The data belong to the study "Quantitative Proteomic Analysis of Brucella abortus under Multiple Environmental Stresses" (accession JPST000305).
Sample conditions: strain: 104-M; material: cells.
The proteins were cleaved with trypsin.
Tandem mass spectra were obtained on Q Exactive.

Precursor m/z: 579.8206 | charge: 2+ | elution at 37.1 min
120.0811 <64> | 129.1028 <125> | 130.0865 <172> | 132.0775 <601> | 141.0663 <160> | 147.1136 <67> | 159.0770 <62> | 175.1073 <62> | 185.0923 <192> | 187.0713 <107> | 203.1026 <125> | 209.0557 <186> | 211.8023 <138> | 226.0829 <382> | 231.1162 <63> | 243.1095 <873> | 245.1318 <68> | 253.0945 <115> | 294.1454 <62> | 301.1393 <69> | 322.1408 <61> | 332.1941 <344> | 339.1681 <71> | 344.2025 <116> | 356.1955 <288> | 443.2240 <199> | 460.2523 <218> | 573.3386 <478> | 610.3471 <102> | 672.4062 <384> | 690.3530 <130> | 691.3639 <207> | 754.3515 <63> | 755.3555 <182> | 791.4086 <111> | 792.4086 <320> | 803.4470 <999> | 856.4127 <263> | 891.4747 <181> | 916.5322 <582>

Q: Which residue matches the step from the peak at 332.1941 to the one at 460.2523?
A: The peaks are 128.0582 apart, matching glutamine (Q) with residue mass 128.0586.

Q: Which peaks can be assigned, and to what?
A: {"y1 +K": 147.1136, "y3 +GQ": 332.1941, "y4 +Q": 460.2523, "y5 +L": 573.3386, "y6 +V": 672.4062, "y7 +M": 803.4470, "y8 +I": 916.5322, "b2 +NQ": 243.1095, "b3 +I": 356.1955, "y1-H2O": 129.1028, "y1-NH3": 130.0865, "y4-NH3": 443.2240, "b2-NH3": 226.0829, "b3-NH3": 339.1681, "int. MV": 231.1162, "int. IM": 245.1318, "int. IMV": 344.2025}

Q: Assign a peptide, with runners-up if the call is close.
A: NQIMVLQGQK
P(correct): 99%
Alternative assignments: none

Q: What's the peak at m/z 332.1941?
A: The identity of the m/z 332.1941 peak is y3: the last 3 residues (GQK), charge 1+.